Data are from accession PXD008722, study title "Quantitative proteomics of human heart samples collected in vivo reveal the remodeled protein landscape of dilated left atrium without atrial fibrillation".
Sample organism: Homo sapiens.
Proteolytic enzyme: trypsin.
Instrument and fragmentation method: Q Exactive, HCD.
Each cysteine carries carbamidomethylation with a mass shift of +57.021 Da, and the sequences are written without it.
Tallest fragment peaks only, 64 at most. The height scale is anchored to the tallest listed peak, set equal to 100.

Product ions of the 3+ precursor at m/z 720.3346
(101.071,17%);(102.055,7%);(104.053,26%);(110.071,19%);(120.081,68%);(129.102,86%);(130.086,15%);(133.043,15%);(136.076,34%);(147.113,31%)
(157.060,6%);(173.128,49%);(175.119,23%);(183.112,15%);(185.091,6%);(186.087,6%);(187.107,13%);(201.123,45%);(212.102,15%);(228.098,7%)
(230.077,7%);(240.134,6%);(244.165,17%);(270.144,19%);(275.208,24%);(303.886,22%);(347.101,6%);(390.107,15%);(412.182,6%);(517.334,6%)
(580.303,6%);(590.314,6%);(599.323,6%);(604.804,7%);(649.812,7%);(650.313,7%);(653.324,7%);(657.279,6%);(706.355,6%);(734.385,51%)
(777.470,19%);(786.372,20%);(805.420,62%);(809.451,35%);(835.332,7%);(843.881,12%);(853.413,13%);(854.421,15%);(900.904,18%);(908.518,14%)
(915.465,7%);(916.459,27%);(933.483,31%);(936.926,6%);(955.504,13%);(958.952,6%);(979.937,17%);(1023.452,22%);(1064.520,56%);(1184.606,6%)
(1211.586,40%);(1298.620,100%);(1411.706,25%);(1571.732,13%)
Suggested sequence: ISSANDCISFMQAGCELKK (99%)
Modifications: only the fixed ones
Monoisotopic mass: 2157.9857 Da
Matched intensity: 74%
Protein: Inactive phospholipase C-like protein 1 (PLCL1, Q15111)
Protein positions: 105-123
Neutral mass: 2157.982 Da
Ion assignments: 147.113 = y1, 275.208 = y2, 517.334 = y4, 734.385 = y6, 805.420 = y7, 933.483 = y8, 1064.520 = y9, 1211.586 = y10, 1298.620 = y11, 649.812 = y11 2+, 1411.706 = y12, 706.355 = y12 2+, 1571.732 = y13, 786.372 = y13 2+, 843.881 = y14 2+, 900.904 = y15 2+, 979.937 = y17 2+, 1023.452 = y18 2+, 201.123 = b2, 129.102 = y1-H2O, 130.086 = y1-NH3, 915.465 = y8-H2O, 916.459 = y8-NH3, 183.112 = b2-H2O, 270.144 = b3-H2O, 173.128 = a2, 186.087 = int(AN), 230.077 = int(ND), 347.101 = int(GCE), 390.107 = int(NDC), 101.071 = imm Q, 102.055 = imm E, 104.053 = imm M, 120.081 = imm F, 133.043 = imm C(cam), 650.313 = y11 2+ isotope